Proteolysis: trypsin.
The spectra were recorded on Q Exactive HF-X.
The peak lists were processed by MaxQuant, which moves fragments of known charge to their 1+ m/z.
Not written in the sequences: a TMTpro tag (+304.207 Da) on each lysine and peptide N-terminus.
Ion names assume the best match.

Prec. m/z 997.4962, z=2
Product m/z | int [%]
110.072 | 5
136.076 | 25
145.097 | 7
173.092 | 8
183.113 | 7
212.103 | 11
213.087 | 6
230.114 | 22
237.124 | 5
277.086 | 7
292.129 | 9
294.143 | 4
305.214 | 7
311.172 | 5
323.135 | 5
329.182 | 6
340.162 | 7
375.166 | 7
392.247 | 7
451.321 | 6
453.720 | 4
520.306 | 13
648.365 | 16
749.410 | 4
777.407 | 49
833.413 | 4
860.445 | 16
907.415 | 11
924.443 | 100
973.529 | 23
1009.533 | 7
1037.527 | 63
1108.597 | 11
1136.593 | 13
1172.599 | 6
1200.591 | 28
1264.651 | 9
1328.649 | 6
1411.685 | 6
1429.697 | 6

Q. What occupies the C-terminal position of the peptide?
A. Phenylalanine (F).

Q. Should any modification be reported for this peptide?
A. Yep: oxidation on M5.

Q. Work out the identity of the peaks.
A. imm Y = 136.08; internal TA-CO = 145.10; internal TA = 173.09; internal QT-H2O = 212.10; internal QT = 230.11; y2 = 237.12; internal EM(ox) = 277.09; internal YQ = 292.13; intact tag = 305.21; internal TQV-H2O = 311.17; internal TQV = 329.18; b1 = 392.25; b2 = 520.31; b3 = 648.37; a4 = 749.41; b4 = 777.41; b5-CH4SO = 860.45; b5-NH3 = 907.42; b5 = 924.44; b6-CH4SO = 973.53; a6 = 1009.53; b6 = 1037.53; b7-CH4SO = 1136.59; a7 = 1172.60; b7 = 1200.59; b8-CH4SO = 1264.65; b8 = 1328.65; b9-H2O = 1411.69; b9 = 1429.70

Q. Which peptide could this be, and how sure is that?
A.
#1 SQQEM(ox)LYQTQVTAF (99%)

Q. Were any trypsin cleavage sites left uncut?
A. No, none.

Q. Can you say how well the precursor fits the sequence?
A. Theoretical m/z 997.4966; mass error -0.4 ppm.